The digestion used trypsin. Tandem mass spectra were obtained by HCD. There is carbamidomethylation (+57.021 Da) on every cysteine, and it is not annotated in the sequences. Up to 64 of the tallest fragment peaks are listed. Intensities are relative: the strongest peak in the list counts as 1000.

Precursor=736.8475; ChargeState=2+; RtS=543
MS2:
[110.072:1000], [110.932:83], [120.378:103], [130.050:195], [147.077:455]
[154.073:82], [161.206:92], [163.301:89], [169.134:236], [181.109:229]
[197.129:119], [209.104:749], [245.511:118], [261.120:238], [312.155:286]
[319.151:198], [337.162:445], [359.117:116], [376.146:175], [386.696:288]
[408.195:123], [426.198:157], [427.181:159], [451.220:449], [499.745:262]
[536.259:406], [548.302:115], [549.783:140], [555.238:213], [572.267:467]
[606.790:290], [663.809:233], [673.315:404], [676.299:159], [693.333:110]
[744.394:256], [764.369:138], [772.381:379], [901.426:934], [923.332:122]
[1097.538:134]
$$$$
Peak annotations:
ion	m/z
immonium H	110.072
y1-17	130.050
y1	147.077
internal PV-28	169.134
a2	181.109
internal PV	197.129
b2	209.104
y2	261.120
internal PVD	312.155
b3-18	319.151
b3	337.162
y3-17	359.117
y3	376.146
b7(2+)	386.696
b4	408.195
internal PVDN	426.198
b8(2+)	451.220
b9(2+)	499.745
b5	536.259
y5-17	555.238
y5	572.267
b11(2+)	606.790
b12(2+)	663.809
b6	673.315
a7	744.394
b7	772.381
b8	901.426
b10	1097.538
Assignment: HAQAQHVEPVDNQ [0.99]
Modified residues: none | Calculated mass: 1471.6804 Da | Error: +0.0 ppm | Bond coverage: 11 of 12 | Termini: one end was not made by the enzyme | Residues the ladder does not order: H1-A2